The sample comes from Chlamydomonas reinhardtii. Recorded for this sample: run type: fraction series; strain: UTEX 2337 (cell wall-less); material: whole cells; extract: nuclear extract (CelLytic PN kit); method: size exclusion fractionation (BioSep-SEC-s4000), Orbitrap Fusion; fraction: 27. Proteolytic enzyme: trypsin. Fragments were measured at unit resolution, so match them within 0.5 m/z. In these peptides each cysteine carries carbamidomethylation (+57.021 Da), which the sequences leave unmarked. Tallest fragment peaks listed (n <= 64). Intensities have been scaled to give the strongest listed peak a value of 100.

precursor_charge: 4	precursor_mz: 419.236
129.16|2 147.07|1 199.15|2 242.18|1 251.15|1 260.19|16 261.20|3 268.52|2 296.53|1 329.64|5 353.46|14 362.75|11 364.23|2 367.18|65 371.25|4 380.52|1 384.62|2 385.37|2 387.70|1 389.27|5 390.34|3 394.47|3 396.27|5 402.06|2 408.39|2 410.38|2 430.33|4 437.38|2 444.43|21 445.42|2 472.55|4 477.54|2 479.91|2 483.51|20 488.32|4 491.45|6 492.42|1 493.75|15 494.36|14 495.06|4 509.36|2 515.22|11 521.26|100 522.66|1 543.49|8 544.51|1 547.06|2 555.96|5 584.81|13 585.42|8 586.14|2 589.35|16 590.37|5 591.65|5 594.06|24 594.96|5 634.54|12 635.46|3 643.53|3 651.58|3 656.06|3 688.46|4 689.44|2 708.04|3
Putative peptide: LLHEAEGHVVTVELK
How sure: 99%
Modifications: none | Explained intensity: 74% | Bond coverage: 11 of 14 | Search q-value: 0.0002 | Source protein: Small nuclear ribonucleoprotein Sm D3 (CHLRE_10g455300v5, A8I0E2) | Observed mass: 1672.915 Da
Identified fragments:
199.15 → a2
260.19 → y2
362.75 → b10 3+
364.23 → b3
367.18 → b7-H2O 2+ or b7-NH3 2+
389.27 → y3
394.47 → y7 2+
444.43 → b8 2+
483.51 → y13 3+
488.32 → y4
491.45 → y9 2+
493.75 → b9 2+
521.26 → y14 3+
543.49 → b10 2+
555.96 → y10 2+
584.81 → b11-H2O 2+
589.35 → y5
590.37 → y5 iso1
594.06 → b11 2+
634.54 → b12-H2O 2+
643.53 → b12 2+
656.06 → y12 2+
688.46 → y6
689.44 → y6 iso1
708.04 → b13 2+